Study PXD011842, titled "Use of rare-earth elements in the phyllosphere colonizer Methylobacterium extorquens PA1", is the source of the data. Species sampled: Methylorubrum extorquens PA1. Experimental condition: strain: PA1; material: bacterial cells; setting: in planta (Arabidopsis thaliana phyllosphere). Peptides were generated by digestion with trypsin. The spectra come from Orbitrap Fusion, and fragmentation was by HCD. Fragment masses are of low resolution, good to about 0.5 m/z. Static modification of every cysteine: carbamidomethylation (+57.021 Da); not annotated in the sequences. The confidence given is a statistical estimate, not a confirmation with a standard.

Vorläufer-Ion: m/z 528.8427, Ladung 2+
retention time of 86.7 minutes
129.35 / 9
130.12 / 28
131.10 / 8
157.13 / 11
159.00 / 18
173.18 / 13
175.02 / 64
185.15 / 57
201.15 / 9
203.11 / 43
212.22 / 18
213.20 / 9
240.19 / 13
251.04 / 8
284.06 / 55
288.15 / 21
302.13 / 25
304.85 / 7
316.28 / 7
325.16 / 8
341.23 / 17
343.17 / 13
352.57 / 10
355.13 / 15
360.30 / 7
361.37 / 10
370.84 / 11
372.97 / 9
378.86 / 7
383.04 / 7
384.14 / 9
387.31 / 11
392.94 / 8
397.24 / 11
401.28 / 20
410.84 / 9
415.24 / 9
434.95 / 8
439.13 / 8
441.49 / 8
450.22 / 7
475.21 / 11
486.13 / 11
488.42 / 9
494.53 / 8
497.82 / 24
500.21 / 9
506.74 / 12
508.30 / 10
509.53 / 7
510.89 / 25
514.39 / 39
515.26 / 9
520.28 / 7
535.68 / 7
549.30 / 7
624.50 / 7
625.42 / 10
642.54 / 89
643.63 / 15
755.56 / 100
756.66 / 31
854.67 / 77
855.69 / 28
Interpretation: TTVLQLLLR [firm, 99%]
Modifications: none
Chemical formula: C48H89N13O13
Monoisotopic mass: 1055.6703 Da
Share of listed intensity explained: 57%
Backbone bonds with an ion: 6 of 8
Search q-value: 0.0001
Fragment ions:
157.13 y1-18
175.02 a2 or y1
185.15 b2-18
203.11 b2
288.15 y2
302.13 b3
387.31 a4
397.24 b4-18
401.28 y3
415.24 b4
514.39 y4
515.26 y4 M+1
624.50 y5-18
625.42 y5-17
642.54 y5
643.63 y5 M+1
755.56 y6
756.66 y6 M+1
854.67 y7
855.69 y7 M+1